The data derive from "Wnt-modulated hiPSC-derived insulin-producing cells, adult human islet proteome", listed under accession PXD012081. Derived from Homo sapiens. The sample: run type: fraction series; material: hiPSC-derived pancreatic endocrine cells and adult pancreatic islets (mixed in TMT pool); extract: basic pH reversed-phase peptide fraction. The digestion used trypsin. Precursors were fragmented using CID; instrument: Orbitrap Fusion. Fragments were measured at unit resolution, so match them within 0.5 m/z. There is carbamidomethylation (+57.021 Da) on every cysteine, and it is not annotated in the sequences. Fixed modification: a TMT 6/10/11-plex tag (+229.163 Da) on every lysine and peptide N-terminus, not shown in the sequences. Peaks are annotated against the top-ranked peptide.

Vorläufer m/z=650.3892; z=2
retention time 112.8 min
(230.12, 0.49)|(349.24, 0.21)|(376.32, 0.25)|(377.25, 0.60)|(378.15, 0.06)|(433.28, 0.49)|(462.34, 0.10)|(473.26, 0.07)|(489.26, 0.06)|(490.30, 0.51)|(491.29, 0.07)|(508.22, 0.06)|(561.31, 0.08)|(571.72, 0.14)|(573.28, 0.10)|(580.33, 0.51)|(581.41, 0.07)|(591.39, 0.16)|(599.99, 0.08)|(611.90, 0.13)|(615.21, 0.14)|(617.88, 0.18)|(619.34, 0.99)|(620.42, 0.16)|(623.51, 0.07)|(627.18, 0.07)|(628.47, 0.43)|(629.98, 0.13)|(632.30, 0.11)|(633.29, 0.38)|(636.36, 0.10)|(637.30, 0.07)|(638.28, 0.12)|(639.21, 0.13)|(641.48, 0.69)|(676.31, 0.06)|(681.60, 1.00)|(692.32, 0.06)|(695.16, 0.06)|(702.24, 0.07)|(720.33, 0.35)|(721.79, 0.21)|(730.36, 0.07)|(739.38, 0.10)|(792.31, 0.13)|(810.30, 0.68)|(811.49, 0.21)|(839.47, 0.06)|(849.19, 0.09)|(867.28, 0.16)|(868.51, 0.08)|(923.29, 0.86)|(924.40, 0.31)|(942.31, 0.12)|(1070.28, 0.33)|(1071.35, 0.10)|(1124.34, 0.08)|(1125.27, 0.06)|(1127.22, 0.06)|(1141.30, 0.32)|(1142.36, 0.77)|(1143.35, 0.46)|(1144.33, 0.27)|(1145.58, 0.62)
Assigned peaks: 376.32 -> y1 +K, 433.28 -> y2 +G, 580.33 -> y3 +F, 681.60 -> y4 +T, 810.30 -> y5 +E, 923.29 -> y6 +L, 377.25 -> b1 +F, 490.30 -> b2 +L, 619.34 -> b3 +E, 720.33 -> b4 +T, 867.28 -> b5 +F, 473.26 -> b2-17, 702.24 -> b4-18, 349.24 -> a1, 462.34 -> a2, 591.39 -> a3, 692.32 -> a4, 839.47 -> a5, 641.48 -> precursor-18^2, 378.15 -> b1 isotope, 491.29 -> b2 isotope, 581.41 -> y3 isotope, 620.42 -> b3 isotope, 811.49 -> y5 isotope
Interpretation: FLETFGK [99%]
Modifications: only the fixed ones
Chemical formula: C57[13C]8H100N10[15N]2O15
Calculated mass: 1298.7640 Da
Precursor neutral mass: 1298.764 Da